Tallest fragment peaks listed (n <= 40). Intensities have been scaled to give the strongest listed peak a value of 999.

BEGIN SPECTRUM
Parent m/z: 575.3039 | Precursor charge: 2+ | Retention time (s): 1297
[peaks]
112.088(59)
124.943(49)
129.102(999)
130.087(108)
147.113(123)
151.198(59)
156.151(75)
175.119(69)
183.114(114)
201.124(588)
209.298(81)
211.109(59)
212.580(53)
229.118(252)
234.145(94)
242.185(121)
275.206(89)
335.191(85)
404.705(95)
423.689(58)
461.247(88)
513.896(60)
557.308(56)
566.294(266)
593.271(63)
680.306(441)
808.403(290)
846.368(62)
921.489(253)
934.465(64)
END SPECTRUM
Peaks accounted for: y1 +K = 147.113, y2 +S = 234.145, y3 +T = 335.191, y5 +EE = 593.271, y6 +S = 680.306, y7 +K = 808.403, y7 2+ = 404.705, y8 +L = 921.489, y8 2+ = 461.247, b2 +EV = 229.118, y1-H2O = 129.102, y1-NH3 = 130.087, b2-H2O = 211.109, a2 = 201.124, prec-H2O 2+ = 566.294, internal LK = 242.185
Top hit: EVLKSEETSK (prob. 0.99)
PTMs: none
Elemental formula: C48H84N12O20
Intensity explained: 81%
Cleavages seen: 7 of 9
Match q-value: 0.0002
Neutral mass: 1148.593 Da
Residues whose order the peaks leave open: E1-V2

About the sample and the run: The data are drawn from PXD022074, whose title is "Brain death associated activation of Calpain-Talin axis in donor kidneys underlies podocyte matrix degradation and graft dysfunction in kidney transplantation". Sample species: Homo sapiens. Sample details: run type: fraction series; material: kidney cortex biopsy, pooled; fraction: gel slice 19. Protein cleavage by trypsin. Data were collected on Q Exactive HF.